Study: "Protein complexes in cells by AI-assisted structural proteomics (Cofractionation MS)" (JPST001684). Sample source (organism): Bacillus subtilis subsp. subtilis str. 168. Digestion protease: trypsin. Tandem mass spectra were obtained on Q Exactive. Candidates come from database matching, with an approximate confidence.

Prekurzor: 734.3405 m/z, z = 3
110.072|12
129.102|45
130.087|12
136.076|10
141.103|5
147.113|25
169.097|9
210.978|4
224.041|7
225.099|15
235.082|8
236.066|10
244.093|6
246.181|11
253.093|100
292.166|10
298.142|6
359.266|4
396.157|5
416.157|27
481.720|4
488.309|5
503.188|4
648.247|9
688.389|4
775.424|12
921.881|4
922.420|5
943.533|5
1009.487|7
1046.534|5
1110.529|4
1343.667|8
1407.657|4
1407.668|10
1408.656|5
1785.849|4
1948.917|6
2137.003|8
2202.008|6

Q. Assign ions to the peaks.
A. 253.09 (b2) | 129.10 (y1-H2O) | 416.16 (b3) | 147.11 (y1) | 225.10 (a2) | 110.07 (imm H) | 775.42 (y7) | 130.09 (y1-NH3) | 246.18 (y2) | 1407.67 (y13) | 136.08 (imm Y) | 292.17 (YK internal) | 169.10 (PA internal) | 648.25 (b5-H2O) | 235.08 (b2-H2O) | 1343.67 (y13-CH4SO) | 1009.49 (y9) | 298.14 (PAE internal) | 1948.92 (y17) | 1046.53 (y10-CH4SO) | 141.10 (PA-CO internal) | 488.31 (y4) | 1785.85 (y16) | 921.88 (b16++) | 688.39 (y6) | 1110.53 (y10) | 359.27 (y3) | 481.72 (b8++) | 503.19 (b4)

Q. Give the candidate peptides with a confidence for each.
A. DHYSYKPAETSM[Oxidation]SAEELVK
Assignment confidence: firm